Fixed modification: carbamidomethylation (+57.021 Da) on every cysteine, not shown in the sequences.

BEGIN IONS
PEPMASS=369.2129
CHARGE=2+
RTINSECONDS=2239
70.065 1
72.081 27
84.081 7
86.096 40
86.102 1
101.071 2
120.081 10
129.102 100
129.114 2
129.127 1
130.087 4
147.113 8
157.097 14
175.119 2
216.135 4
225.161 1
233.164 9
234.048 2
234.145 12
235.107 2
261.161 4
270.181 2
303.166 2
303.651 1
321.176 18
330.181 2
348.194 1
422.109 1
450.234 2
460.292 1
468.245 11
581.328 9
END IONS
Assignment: GVLFSSK
Conf.: 0.99
Modifications: none; Formula: C34H56N8O10; Calculated monoisotopic mass: 736.4119 Da; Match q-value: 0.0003; Source protein: A-kinase anchor protein 1, mitochondrial (AKAP1, Q92667); Position in protein: 154-160; Organism: Homo sapiens
Annotation:
147.113  y1+
234.145  y2+
321.176  y3+
468.245  y4+
581.328  y5+
157.097  b2+
270.181  b3+
130.087  y1-NH3+
216.135  y2-H2O+
303.166  y3-H2O+
450.234  y4-H2O+
129.102  a2+
233.164  internal-LF-CO
235.107  internal-FS
261.161  internal-LF
330.181  internal-LFS-H2O
348.194  internal-LFS
72.081  Imm-V
84.081  Imm-K-NH3
86.096  Imm-L/I
120.081  Imm-F

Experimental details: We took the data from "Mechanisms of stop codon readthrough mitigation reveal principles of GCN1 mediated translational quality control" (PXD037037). The study covers Caenorhabditis elegans and Homo sapiens. The proteins were cleaved with trypsin. The instrument was Q Exactive HF, and the fragmentation method was HCD.